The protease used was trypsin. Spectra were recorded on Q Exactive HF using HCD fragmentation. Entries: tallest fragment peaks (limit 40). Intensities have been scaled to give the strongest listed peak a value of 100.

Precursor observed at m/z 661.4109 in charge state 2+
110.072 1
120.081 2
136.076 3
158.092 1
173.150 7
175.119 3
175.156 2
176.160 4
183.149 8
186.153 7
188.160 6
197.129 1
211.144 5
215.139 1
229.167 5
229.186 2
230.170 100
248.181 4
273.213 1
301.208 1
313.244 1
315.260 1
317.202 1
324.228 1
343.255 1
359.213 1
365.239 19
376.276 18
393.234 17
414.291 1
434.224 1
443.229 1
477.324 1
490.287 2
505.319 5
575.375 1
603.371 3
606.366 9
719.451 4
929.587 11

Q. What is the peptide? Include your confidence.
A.
#1 (tmt)-YPILTEK(tmt) (99%)

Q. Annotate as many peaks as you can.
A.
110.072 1 unassigned
120.081 2 unassigned
136.076 3 imm(Y)
158.092 1 unassigned
173.150 7 unassigned
175.119 3 unassigned
175.156 2 unassigned
176.160 4 unassigned
183.149 8 unassigned
186.153 7 unassigned
188.160 6 unassigned
197.129 1 unassigned
211.144 5 unassigned
215.139 1 unassigned
229.167 5 unassigned
229.186 2 unassigned
230.170 100 tag ion
248.181 4 unassigned
273.213 1 unassigned
301.208 1 unassigned
313.244 1 unassigned
315.260 1 unassigned
317.202 1 unassigned
324.228 1 internal PIL
343.255 1 unassigned
359.213 1 unassigned
365.239 19 a1
376.276 18 y1
393.234 17 b1
414.291 1 unassigned
434.224 1 unassigned
443.229 1 unassigned
477.324 1 unassigned
490.287 2 b2
505.319 5 y2
575.375 1 a3
603.371 3 b3
606.366 9 y3
719.451 4 y4
929.587 11 y6

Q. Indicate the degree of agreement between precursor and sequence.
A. Since the calculated m/z is 661.4102, the error works out to +1.0 ppm.

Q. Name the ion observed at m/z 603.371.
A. The m/z 603.371 peak is b3, meaning the first 3 residues (YPI), charge 1+.

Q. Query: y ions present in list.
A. y1, y2, y3, y4 and y6.

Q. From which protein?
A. Large ribosomal subunit protein uL23c (rpl23, Q4G363), residues 14 to 20.